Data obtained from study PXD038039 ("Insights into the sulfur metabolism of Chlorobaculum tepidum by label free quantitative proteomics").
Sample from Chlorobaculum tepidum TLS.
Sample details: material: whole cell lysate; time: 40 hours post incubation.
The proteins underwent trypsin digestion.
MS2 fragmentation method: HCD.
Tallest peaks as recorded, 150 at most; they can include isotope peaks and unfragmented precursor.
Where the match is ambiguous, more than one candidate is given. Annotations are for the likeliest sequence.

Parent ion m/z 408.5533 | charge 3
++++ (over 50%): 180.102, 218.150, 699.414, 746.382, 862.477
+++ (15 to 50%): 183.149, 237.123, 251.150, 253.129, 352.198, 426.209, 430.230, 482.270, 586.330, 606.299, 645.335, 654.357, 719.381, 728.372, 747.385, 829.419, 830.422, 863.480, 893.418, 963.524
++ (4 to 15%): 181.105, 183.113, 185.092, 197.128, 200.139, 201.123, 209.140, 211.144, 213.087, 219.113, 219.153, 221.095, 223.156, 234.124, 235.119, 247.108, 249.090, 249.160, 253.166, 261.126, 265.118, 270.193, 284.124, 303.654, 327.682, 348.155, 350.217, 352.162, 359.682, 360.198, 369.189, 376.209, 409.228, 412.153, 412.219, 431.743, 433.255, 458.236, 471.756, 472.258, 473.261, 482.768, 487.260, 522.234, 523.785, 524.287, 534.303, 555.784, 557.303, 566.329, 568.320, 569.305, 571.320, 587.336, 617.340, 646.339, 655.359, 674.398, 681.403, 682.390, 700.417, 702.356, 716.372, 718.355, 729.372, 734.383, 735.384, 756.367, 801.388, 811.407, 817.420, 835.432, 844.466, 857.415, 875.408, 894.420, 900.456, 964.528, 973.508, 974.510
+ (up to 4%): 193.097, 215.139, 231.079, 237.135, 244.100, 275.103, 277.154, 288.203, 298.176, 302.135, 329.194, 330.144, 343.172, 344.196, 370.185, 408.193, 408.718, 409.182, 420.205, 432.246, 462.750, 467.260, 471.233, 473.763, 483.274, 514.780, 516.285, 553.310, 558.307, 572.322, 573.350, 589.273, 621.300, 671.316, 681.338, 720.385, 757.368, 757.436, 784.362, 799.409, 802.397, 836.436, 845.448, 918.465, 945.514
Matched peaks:
218.15 y2
430.23 y4
586.33 y5
699.41 y6
862.48 y7
431.74 y7++
963.52 y8
482.27 y8++
555.78 y9++
261.13 b2
200.14 y2-H2O
201.12 y2-NH3
412.22 y4-H2O
568.32 y5-H2O
569.31 y5-NH3
681.40 y6-H2O
682.39 y6-NH3
844.47 y7-H2O
845.45 y7-NH3
945.51 y8-H2O
473.26 y8-H2O++
523.79 y9-CH4SO++
197.13 b2-CH4SO
298.18 b3-CH4SO
284.12 PDA internal
369.19 RPD internal
412.15 M(+15.99)TY internal
433.26 YLR internal
534.30 TYLR internal
219.15 y2 isotope
432.25 y7++ isotope
473.76 y8-H2O++ isotope
482.77 y8++ isotope
524.29 y9-CH4SO++ isotope
587.34 y5 isotope
700.42 y6 isotope
863.48 y7 isotope
964.53 y8 isotope
Possible sequences:
  IM(+15.99)TYLRPDAK (very strong)
PTMs: oxidation on M2 | Molecular formula: C54H90N14O16S | Backbone bonds with an ion: 7 of 9 | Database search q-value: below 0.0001 | Source protein: S-adenosylmethionine synthase (metK, Q8KEG7) | Position in protein: 165-174 | Neutral mass: 1222.638 Da